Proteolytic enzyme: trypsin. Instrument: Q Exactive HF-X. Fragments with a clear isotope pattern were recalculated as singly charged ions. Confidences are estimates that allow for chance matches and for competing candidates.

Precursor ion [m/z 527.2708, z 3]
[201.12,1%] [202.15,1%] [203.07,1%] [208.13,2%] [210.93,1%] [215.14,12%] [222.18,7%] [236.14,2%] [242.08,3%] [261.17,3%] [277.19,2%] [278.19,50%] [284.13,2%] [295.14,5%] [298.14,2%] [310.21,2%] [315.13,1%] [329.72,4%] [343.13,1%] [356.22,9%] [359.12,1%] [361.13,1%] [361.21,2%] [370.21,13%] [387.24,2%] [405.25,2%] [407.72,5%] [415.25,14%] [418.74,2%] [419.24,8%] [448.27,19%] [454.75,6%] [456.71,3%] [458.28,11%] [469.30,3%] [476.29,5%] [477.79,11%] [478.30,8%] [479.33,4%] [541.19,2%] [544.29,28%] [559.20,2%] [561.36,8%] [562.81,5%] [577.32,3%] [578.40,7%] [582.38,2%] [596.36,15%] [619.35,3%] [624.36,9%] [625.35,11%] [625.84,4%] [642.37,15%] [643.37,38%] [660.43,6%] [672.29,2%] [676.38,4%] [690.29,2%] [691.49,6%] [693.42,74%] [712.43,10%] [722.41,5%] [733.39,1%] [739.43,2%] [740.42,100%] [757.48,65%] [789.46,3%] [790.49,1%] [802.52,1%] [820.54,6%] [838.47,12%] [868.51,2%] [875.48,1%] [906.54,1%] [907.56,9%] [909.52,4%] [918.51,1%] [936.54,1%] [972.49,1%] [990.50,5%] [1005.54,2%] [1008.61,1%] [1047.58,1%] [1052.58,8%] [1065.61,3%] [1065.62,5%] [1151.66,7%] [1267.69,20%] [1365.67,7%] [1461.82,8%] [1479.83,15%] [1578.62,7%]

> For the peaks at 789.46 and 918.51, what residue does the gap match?
Delta = 129.05; match: glutamate (E) (residue mass 129.04).

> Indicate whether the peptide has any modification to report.
Yes. Mods: a SILAC label on K11, phosphorylation on S12 and a heavy SILAC label on R14.

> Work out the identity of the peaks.
278.19 = y2; 1267.69 = y12-H3PO4; 215.14 = b2; 907.56 = y8-H3PO4; 1365.67 = y12; 578.40 = y5-H3PO4; 820.54 = y7-H3PO4; 691.49 = y6-H3PO4; 1065.62 = y10-H3PO4; 479.33 = y4-H3PO4; 676.38 = y5; 261.17 = y2-NH3; 789.46 = y6; 1005.54 = y8; 918.51 = y7; 1008.61 = y9-H3PO4

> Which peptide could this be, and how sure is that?
- TLDSGTSEIVK[+4.0251]S[+79.9663]PR[+6.0201] (secure, 99%)

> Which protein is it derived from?
ESF1 homolog (ESF1, Q9H501), residues 187 to 200.